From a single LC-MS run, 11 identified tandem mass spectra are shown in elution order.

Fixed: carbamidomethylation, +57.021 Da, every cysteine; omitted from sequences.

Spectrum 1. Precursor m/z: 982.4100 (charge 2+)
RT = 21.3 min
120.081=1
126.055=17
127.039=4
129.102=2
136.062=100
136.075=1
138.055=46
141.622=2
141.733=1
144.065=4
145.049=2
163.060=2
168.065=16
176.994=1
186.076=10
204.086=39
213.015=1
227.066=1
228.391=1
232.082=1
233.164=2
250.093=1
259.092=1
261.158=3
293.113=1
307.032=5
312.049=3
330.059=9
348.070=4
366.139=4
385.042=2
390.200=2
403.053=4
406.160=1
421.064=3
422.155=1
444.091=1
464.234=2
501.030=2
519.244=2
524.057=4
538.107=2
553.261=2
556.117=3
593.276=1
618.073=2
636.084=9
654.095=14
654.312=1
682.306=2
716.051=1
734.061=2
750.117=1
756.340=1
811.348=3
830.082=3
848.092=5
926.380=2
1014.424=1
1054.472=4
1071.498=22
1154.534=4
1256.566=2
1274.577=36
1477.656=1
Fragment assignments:
120.081,imm F
129.102,y1-H2O
136.075,imm Y
138.055,ox HexNAc fragment
144.065,ox HexNAc fragment
168.065,ox HexNAc-2H2O
186.076,ox HexNAc-H2O
204.086,ox HexNAc
233.164,a2
259.092,int. EE
261.158,b2
293.113,int. EY
366.139,ox HexHexNAc
390.200,b3
406.160,int. FEE
422.155,int. EEY
519.244,b4
553.261,y4
654.312,a5
682.306,b5
811.348,b6
1071.498,Y0
1274.577,Y1
1477.656,Y2
Possible identities:
1) LFEEYEN[+892.3172]K (fairly high)
Molecular formula: C83H126N12O42; Bond coverage: 5 of 7; Neutral mass: 1962.805 Da

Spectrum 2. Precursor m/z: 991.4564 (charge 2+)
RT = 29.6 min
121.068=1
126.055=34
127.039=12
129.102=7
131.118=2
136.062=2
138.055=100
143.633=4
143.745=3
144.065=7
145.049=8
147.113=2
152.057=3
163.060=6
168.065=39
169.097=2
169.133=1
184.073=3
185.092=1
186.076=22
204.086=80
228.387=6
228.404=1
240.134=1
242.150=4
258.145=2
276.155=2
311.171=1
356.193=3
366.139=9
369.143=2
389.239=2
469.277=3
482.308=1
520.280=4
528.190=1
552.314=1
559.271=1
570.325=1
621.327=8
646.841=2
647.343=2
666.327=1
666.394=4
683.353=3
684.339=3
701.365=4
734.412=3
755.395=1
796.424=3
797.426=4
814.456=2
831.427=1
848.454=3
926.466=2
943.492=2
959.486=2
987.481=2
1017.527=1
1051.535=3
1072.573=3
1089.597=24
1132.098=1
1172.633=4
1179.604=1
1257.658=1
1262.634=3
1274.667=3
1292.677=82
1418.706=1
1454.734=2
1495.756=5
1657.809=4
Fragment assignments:
129.102,y1-H2O
138.055,ox HexNAc fragment
144.065,ox HexNAc fragment
147.113,y1
168.065,ox HexNAc-2H2O
186.076,ox HexNAc-H2O
204.086,ox HexNAc
242.150,b2
258.145,y2-H2O
276.155,y2
311.171,y5(2+)
356.193,b3
366.139,ox HexHexNAc
389.239,y3
469.277,b4
520.280,y4
528.190,ox Hex2HexNAc
552.314,b5-H2O
570.325,b5
621.327,y5
646.841,Y1(2+)
647.343,Y1(2+) 13C
683.353,b6-H2O
684.339,b6-NH3
701.365,b6
734.412,y6
797.426,b7-NH3
814.456,b7
831.427,y7-NH3
848.454,y7
926.466,b8-NH3
943.492,b8
959.486,y8-NH3
1089.597,Y0
1292.677,Y1
1495.756,Y2
1657.809,Y3
Possible identities:
1) IQN[+892.3172]LTMIEK (fairly high)
Molecular formula: C81H140N14O40S; Bond coverage: 7 of 8; Neutral mass: 1980.898 Da

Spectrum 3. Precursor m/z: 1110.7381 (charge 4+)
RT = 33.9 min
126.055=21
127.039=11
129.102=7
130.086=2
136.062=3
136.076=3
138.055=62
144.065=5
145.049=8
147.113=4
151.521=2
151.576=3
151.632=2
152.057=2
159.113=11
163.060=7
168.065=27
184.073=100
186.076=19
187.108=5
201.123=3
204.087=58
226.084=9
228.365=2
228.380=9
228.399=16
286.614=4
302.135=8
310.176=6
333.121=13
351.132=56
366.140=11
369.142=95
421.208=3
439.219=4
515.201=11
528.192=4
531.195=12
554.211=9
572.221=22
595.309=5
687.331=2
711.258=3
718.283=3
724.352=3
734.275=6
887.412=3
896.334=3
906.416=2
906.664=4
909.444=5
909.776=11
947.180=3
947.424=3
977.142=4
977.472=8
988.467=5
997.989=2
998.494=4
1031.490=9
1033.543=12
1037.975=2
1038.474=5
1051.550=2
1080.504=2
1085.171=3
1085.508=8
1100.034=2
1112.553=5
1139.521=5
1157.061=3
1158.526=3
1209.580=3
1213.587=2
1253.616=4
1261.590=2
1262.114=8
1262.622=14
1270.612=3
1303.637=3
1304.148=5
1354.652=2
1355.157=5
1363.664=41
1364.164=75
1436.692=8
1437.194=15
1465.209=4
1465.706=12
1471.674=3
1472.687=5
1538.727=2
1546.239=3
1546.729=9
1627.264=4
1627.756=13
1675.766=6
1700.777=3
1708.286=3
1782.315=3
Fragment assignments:
129.102,y1-H2O
130.086,y1-NH3
136.076,imm Y
138.055,ox HexNAc fragment
144.065,ox HexNAc fragment
147.113,y1
159.113,a2
168.065,ox HexNAc-2H2O
186.076,ox HexNAc-H2O
187.108,b2
204.087,ox HexNAc
302.135,b3
310.176,y2
366.140,ox HexHexNAc
421.208,y3-H2O
439.219,y3
528.192,ox Hex2HexNAc
595.309,y5
687.331,b7
724.352,y6
887.412,y7
909.444,Y1(3+)
909.776,Y1(3+) 13C
977.142,Y2(3+)
977.472,Y2(3+) 13C
988.467,y8
1033.543,b10-H2O
1051.550,b10
1085.171,Y4(3+)
1085.508,Y4(3+) 13C
1261.590,y11
1262.114,Y0(2+)
1262.622,Y0(2+) 13C
1363.664,Y1(2+)
1364.164,Y1(2+) 13C
1465.209,Y2(2+)
1472.687,y13
1546.239,Y3(2+)
1546.729,Y3(2+) 13C
1627.264,Y4(2+)
1627.756,Y4(2+) 13C
1708.286,Y5(2+)
Possible identities:
1) SVDITNGVKHPNSSVTYEGVEYK, glycosylated (about 1915 Da of glycan, composition uncertain), taking the precursor as the M+2 isotope peak (fairly high)
Neutral mass: 4438.923 Da

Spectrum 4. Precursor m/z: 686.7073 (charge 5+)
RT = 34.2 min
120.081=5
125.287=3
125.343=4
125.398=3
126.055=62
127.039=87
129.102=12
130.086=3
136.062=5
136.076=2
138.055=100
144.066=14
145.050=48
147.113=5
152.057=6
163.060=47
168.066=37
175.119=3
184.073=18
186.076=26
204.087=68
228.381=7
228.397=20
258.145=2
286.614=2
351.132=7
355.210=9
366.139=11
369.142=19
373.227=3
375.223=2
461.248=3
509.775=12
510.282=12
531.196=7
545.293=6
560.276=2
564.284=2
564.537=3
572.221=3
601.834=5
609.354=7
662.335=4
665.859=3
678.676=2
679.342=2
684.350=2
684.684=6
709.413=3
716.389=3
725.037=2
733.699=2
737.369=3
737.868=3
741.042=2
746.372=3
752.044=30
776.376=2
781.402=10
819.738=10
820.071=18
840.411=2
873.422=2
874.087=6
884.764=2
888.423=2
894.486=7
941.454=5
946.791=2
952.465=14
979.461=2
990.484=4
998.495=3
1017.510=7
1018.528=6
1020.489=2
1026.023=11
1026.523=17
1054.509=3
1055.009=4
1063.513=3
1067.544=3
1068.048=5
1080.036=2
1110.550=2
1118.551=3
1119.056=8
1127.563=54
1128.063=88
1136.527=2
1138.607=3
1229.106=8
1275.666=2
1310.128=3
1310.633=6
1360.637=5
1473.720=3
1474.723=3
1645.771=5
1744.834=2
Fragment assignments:
120.081,imm F
129.102,y1-H2O
130.086,y1-NH3
138.055,ox HexNAc fragment
144.066,ox HexNAc fragment
147.113,y1
168.066,ox HexNAc-2H2O
186.076,ox HexNAc-H2O
204.087,ox HexNAc
258.145,y2-H2O
366.139,ox HexHexNAc
373.227,b3
375.223,y3
510.282,b4
560.276,y15(3+)
564.284,Y1(4+)
564.537,Y1(4+) 13C
609.354,b5
662.335,y6
684.350,Y0(3+)
684.684,Y0(3+) 13C
752.044,Y1(3+)
776.376,y7
781.402,b7
819.738,Y2(3+)
820.071,Y2(3+) 13C
894.486,b8
1026.023,Y0(2+)
1026.523,Y0(2+) 13C
1127.563,Y1(2+)
1128.063,Y1(2+) 13C
1138.607,b10
1229.106,Y2(2+)
1275.666,b11
1310.128,Y3(2+)
1310.633,Y3(2+) 13C
Possible identities:
1) KMIHVGDLPFHN[+1378.4757]GTEVEK (fairly high)
Molecular formula: C143H229N27O67S; Bond coverage: 10 of 17; Neutral mass: 3428.500 Da

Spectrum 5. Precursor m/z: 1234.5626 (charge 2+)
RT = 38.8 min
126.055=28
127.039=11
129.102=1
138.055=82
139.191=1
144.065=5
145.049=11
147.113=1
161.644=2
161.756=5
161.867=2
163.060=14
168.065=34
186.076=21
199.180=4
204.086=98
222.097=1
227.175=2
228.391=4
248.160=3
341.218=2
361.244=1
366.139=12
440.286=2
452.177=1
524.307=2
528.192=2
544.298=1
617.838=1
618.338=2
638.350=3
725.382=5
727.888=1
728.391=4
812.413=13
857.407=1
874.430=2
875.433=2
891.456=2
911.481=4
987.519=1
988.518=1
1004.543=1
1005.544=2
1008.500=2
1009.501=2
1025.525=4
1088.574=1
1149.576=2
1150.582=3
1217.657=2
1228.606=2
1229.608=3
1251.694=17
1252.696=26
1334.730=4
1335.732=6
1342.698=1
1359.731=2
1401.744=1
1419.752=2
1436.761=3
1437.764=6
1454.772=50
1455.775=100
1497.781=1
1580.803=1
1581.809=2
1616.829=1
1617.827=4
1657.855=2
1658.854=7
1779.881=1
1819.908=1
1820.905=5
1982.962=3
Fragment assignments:
129.102,y1-H2O
138.055,ox HexNAc fragment
144.065,ox HexNAc fragment
147.113,y1
168.065,ox HexNAc-2H2O
186.076,ox HexNAc-H2O
199.180,a2
204.086,ox HexNAc
227.175,b2
248.160,y2
341.218,b3
361.244,y3
366.139,ox HexHexNAc
440.286,b4
452.177,int. SSNY
524.307,y4
528.192,ox Hex2HexNAc
638.350,y5
725.382,y6
727.888,Y1(2+)
728.391,b7
812.413,y7
874.430,b8-NH3
875.433,b8-NH3 13C
891.456,b8
911.481,y8
987.519,b9-NH3
988.518,b9-NH3 13C
1004.543,b9
1005.544,b9 13C
1008.500,y9-NH3
1009.501,y9-NH3 13C
1025.525,y9
1251.694,Y0
1454.772,Y1
1657.855,Y2
1819.908,Y3
Possible identities:
1) LLN[+1216.4229]VSSNYLTK (fairly high)
Molecular formula: C102H170N16O53; Bond coverage: 9 of 10; Neutral mass: 2467.111 Da

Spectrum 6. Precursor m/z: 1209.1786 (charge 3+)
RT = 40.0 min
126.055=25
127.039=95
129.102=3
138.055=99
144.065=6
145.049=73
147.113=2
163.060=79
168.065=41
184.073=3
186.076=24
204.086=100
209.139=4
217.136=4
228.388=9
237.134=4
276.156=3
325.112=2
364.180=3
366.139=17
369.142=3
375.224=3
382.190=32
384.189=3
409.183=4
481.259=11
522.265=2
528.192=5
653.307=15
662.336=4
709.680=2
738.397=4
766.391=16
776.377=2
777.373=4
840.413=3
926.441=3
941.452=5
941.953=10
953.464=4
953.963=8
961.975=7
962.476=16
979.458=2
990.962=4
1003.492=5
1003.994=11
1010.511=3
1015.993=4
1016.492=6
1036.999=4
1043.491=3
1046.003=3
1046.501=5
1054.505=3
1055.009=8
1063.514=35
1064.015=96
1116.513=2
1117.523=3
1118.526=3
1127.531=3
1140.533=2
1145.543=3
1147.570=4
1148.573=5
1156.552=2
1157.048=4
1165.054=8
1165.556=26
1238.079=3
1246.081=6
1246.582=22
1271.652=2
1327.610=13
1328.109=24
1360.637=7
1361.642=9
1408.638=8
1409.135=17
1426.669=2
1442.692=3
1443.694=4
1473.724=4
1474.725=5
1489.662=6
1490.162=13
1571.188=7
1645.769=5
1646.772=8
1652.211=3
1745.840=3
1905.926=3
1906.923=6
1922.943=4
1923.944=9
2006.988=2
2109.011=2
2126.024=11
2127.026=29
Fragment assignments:
129.102,y1-H2O
138.055,ox HexNAc fragment
144.065,ox HexNAc fragment
147.113,y1
168.065,ox HexNAc-2H2O
186.076,ox HexNAc-H2O
204.086,ox HexNAc
217.136,a2
276.156,y2
364.180,b3-H2O
366.139,ox HexHexNAc
375.224,y3
382.190,b3
409.183,int. HVGD
481.259,b4
528.192,ox Hex2HexNAc
653.307,b6
662.336,y6
738.397,a7
766.391,b7
776.377,y7
961.975,Y0(2+)
1010.511,b9
1063.514,Y1(2+)
1140.533,y10-NH3
1147.570,b10
1148.573,b10 13C
1165.054,Y2(2+)
1246.081,Y3(2+)
1442.692,y13
1443.694,y13 13C
1922.943,Y0
1923.944,Y0 13C
2126.024,Y1
Possible identities:
1) MIHVGDLPFHN[+1702.5813]GTEVEK (fairly high)
Molecular formula: C149H237N25O76S; Bond coverage: 10 of 16; Neutral mass: 3624.514 Da

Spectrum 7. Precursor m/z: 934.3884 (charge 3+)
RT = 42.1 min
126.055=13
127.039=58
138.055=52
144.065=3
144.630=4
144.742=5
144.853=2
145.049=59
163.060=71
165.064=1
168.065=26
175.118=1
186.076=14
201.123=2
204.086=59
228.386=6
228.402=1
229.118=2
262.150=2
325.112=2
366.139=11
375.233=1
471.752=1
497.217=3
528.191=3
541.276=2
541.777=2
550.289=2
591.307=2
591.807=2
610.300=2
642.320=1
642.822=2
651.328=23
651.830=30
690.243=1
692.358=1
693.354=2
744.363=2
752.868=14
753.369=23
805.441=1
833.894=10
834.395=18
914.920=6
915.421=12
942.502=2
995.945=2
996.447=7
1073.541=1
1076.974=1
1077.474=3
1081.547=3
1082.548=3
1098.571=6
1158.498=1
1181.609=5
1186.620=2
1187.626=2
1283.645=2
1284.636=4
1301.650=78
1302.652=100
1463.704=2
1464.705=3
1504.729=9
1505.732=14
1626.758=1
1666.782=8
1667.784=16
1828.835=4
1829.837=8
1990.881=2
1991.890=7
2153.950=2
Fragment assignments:
138.055,ox HexNAc fragment
144.065,ox HexNAc fragment
168.065,ox HexNAc-2H2O
175.118,y1
186.076,ox HexNAc-H2O
201.123,a2
204.086,ox HexNAc
229.118,b2
262.150,y2
366.139,ox HexHexNAc
375.233,y3
497.217,b4
528.191,ox Hex2HexNAc
610.300,b5
651.328,Y1(2+)
651.830,Y1(2+) 13C
752.868,Y2(2+)
753.369,Y2(2+) 13C
833.894,Y3(2+)
834.395,Y3(2+) 13C
914.920,Y4(2+)
915.421,Y4(2+) 13C
995.945,Y5(2+)
1098.571,Y0
1301.650,Y1
1302.652,Y1 13C
1504.729,Y2
1505.732,Y2 13C
1666.782,Y3
1667.784,Y3 13C
1828.835,Y4
1829.837,Y4 13C
1990.881,Y5
Possible identities:
1) DLMHLN[+1702.5813]LSR (fairly high)
Molecular formula: C110H185N17O64S; Bond coverage: 6 of 8; Neutral mass: 2800.143 Da

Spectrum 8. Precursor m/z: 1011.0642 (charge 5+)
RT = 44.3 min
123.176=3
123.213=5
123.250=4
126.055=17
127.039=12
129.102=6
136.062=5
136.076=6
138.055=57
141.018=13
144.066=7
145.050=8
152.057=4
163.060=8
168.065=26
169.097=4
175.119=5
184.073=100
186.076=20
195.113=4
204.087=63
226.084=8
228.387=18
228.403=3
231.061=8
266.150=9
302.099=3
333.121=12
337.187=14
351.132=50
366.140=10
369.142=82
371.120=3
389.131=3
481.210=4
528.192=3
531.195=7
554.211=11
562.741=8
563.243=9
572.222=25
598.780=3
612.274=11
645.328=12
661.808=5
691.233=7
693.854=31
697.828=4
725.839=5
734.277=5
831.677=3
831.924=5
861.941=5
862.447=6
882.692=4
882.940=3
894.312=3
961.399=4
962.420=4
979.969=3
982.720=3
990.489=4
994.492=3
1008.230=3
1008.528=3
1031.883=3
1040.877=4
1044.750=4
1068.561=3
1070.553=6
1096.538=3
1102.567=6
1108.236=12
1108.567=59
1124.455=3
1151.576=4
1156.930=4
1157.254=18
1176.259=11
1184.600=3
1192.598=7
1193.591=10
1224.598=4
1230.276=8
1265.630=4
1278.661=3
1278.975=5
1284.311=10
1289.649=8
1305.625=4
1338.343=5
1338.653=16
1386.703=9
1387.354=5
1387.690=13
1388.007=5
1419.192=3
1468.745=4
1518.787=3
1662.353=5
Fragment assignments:
136.076,imm Y
138.055,ox HexNAc fragment
144.066,ox HexNAc fragment
168.065,ox HexNAc-2H2O
175.119,y1
186.076,ox HexNAc-H2O
204.087,ox HexNAc
231.061,b2
302.099,b3
366.140,ox HexHexNAc
371.120,b4-H2O
389.131,b4
481.210,b9(2+)
528.192,ox Hex2HexNAc
562.741,b10(2+)
563.243,b10(2+) 13C
612.274,b11(2+)
661.808,b12(2+)
725.839,b14(2+)
994.492,b19(2+)
1108.236,Y1(3+)
1108.567,Y1(3+) 13C
1224.598,Y2+Fuc(3+)
Possible identities:
1) DDASIQHGHYVVAGVPARN[+1930.6923]SSTNTLLAVAR picked at isotope +1 (fairly high)
Molecular formula: C207H337N47O98; Bond coverage: 10 of 29; Neutral mass: 5050.285 Da (M+1 peak)

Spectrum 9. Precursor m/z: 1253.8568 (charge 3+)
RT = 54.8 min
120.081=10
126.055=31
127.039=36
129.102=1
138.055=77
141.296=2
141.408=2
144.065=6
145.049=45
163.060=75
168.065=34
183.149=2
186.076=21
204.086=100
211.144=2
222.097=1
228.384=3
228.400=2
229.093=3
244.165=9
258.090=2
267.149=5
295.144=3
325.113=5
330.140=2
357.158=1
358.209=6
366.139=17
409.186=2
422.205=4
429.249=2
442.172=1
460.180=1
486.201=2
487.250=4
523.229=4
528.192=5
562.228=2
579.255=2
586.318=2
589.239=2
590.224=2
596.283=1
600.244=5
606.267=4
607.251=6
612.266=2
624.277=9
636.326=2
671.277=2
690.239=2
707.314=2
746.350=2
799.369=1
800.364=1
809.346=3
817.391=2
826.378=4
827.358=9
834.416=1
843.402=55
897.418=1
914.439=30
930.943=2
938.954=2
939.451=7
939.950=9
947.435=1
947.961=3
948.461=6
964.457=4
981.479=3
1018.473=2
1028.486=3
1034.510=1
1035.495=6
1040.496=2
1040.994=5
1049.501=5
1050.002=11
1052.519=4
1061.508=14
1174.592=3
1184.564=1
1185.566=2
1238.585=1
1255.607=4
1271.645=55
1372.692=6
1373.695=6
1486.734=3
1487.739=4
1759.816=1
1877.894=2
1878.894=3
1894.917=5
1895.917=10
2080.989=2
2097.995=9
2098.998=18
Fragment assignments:
120.081,imm F
129.102,y1-H2O
138.055,ox HexNAc fragment
144.065,ox HexNAc fragment
168.065,ox HexNAc-2H2O
183.149,int. PL-CO
186.076,ox HexNAc-H2O
204.086,ox HexNAc
211.144,int. PL
229.093,int. NN
244.165,y2
258.090,int. PC
267.149,a2
295.144,b2
330.140,int. NNT
357.158,int. PCV
358.209,y3
366.139,ox HexHexNAc
409.186,b3
422.205,y7(2+)
429.249,int. PLFA
486.201,int. PCVE
487.250,y4
523.229,b4
528.192,ox Hex2HexNAc
586.318,y5
596.283,a5
600.244,int. PCVEN
606.267,b5-H2O
607.251,b5-NH3
624.277,b5
636.326,y11(2+)
746.350,y6
817.391,b7-NH3
826.378,y7-NH3
834.416,b7
843.402,y7
897.418,y8-NH3
914.439,y8
947.961,Y0(2+)
948.461,Y0(2+) 13C
964.457,b8-NH3
981.479,b8
1034.510,b9-H2O
1035.495,b9-NH3
1049.501,Y1(2+)
1050.002,Y1(2+) 13C
1052.519,b9
1061.508,y9
1174.592,y10
1271.645,y11
1372.692,y12
1373.695,y12 13C
1486.734,y13
1487.739,y13 13C
1894.917,Y0
1895.917,Y0 13C
2097.995,Y1
2098.998,Y1 13C
Possible identities:
1) FFN[+1864.6342]NTPLFAPCVENPK (fairly high)
Molecular formula: C158H243N23O79S; Bond coverage: 13 of 15; Neutral mass: 3758.549 Da

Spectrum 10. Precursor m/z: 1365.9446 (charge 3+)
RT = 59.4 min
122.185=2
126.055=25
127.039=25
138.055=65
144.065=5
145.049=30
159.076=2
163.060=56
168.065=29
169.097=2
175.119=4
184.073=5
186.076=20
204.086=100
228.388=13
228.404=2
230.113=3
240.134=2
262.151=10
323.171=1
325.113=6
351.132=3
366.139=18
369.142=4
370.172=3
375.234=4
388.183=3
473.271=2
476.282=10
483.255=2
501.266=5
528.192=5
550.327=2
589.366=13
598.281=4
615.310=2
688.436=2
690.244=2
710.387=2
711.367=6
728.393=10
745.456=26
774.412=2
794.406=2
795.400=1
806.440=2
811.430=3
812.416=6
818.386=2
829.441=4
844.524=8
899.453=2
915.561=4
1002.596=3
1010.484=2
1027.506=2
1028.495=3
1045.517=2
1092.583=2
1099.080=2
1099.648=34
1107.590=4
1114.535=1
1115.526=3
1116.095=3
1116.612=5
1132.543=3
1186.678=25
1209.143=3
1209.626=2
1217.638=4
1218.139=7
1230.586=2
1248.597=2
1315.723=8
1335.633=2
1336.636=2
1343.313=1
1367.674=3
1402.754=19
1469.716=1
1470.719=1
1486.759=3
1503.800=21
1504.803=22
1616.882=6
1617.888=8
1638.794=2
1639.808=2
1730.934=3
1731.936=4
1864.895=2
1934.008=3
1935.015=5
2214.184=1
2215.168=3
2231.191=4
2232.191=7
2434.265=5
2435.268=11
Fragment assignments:
138.055,ox HexNAc fragment
144.065,ox HexNAc fragment
159.076,b2
168.065,ox HexNAc-2H2O
175.119,y1
186.076,ox HexNAc-H2O
204.086,ox HexNAc
230.113,int. TQ
262.151,y2
366.139,ox HexHexNAc
370.172,b4-H2O
375.234,y3
388.183,b4
473.271,a5
476.282,y4
483.255,b5-H2O
501.266,b5
528.192,ox Hex2HexNAc
550.327,y11(2+)
589.366,y5
598.281,b6-NH3
615.310,b6
688.436,y6
710.387,b7-H2O
711.367,b7-NH3
728.393,b7
745.456,y7
811.430,b8-H2O
812.416,b8-NH3
829.441,b8
844.524,y8
899.453,b9-NH3
915.561,y9
1002.596,y10
1027.506,b10-H2O
1028.495,b10-NH3
1045.517,b10
1099.648,y11
1114.535,b11-H2O
1115.526,b11-NH3
1116.095,Y0(2+)
1132.543,b11
1186.678,y12
1217.638,Y1(2+)
1218.139,Y1(2+) 13C
1315.723,y13
1402.754,y14
1469.716,b15-NH3
1470.719,b15-NH3 13C
1503.800,y15
1504.803,y15 13C
1616.882,y16
1617.888,y16 13C
1730.934,y17
1731.936,y17 13C
2231.191,Y0
2232.191,Y0 13C
2434.265,Y1
2435.268,Y1 13C
Possible identities:
1) SATQLN[+1864.6342]LTSESPSAVGVLTLSR (fairly high)
Molecular formula: C164H279N29O90; Bond coverage: 19 of 21; Neutral mass: 4094.812 Da

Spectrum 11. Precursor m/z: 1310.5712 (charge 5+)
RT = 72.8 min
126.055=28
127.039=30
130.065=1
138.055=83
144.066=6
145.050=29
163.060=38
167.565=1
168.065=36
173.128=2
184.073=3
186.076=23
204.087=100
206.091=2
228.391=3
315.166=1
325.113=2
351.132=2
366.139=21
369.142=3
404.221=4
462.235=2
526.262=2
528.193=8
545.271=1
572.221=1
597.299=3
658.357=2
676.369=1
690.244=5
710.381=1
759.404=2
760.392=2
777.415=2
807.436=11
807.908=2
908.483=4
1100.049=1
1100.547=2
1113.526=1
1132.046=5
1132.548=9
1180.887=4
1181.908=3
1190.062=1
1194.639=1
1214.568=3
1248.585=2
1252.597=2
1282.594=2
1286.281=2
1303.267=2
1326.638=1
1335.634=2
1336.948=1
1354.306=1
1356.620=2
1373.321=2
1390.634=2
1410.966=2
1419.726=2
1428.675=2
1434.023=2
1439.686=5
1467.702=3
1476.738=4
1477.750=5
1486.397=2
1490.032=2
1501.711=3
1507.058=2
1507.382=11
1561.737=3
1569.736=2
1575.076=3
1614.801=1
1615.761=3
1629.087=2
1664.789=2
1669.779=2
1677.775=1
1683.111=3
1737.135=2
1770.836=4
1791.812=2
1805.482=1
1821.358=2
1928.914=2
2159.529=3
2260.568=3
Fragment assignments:
138.055,ox HexNAc fragment
144.066,ox HexNAc fragment
168.065,ox HexNAc-2H2O
173.128,a2
186.076,ox HexNAc-H2O
204.087,ox HexNAc
315.166,b3
366.139,ox HexHexNAc
404.221,y7(2+)
462.235,b4
526.262,y4
528.193,ox Hex2HexNAc
545.271,b5-H2O
597.299,y5
658.357,b6-H2O
676.369,b6
710.381,y6
759.404,b7-H2O
760.392,b7-NH3
777.415,b7
807.436,y7
908.483,y8
1419.726,y12
1434.023,Y1(3+)
1476.738,y13
1477.750,y13 13C
1501.711,Y2(3+)
Possible identities:
1) SLNFTLTPDNFVNGSKDPMELYHGPEWVTPLATSYR plus an N-glycan near 2450 Da; its composition is open, taking the precursor as the M+2 isotope peak (fairly high)
Neutral mass: 6547.820 Da

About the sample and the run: Species in the dataset: Spodoptera frugiperda and Trichoplusia ni. Sample details: strain: Sf9; material: whole cell lysate; medium: IPL-41 medium without additives; time: 4 days; extract: tryptic glycopeptides, IP-HILIC enriched; fraction: IP-HILIC fraction 35. Protein digestion was performed with trypsin. Acquired on Orbitrap Exploris 480.